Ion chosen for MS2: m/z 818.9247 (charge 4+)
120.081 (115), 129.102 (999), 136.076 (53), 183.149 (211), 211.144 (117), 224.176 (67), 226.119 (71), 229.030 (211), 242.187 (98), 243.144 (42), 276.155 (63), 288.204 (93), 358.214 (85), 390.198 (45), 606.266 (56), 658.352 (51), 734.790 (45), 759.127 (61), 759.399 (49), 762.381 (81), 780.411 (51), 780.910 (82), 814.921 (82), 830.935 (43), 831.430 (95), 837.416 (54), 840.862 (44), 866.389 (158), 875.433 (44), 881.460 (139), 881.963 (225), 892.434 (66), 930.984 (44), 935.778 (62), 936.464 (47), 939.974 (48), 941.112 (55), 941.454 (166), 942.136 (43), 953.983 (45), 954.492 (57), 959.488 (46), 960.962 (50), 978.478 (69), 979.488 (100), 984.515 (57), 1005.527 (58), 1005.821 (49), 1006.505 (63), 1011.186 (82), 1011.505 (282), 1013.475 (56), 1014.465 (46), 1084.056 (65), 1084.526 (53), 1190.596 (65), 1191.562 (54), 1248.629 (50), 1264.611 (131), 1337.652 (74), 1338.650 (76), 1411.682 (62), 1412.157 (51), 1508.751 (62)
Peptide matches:
1. KLPIFFFGTHETAFLGPKDIFPYSENKE (90%)
Chemical formula: C158H226N34O42 | Theoretical neutral mass: 3271.6594 Da | Precursor mass error: +3.1 ppm | Share of listed intensity explained: 24% | Protein match: PC4 and SFRS1-interacting protein (PSIP1, O75475) | Protein positions: 39-66 | Organism: Homo sapiens
Peak annotations: y24 3+ iso1 941.45 | y7 866.39 | imm. F 120.08 | b2 242.19 | internal PIF 358.21 | y26 3+ 1011.19 | y13 2+ 762.38 | y23 2+ 1337.65 | y17 2+ 978.48 | b2-H2O 224.18 | y15 2+ 892.43 | y21 2+ 1190.60 | y2 276.16 | y5 606.27 | y8 1013.48 | y24 3+ 941.11 | imm. Y 136.08 | y3 390.20

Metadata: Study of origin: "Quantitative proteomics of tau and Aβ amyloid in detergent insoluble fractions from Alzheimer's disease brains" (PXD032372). Sample: Homo sapiens. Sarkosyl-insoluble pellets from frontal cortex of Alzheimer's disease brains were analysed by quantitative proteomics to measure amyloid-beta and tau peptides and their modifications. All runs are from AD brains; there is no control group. Recorded for this sample: material: frontal cortex; clinical group: Alzheimer's disease. The peptides come from proteins digested with Lys-N. Spectra were acquired by HCD fragmentation; the instrument was Orbitrap Eclipse.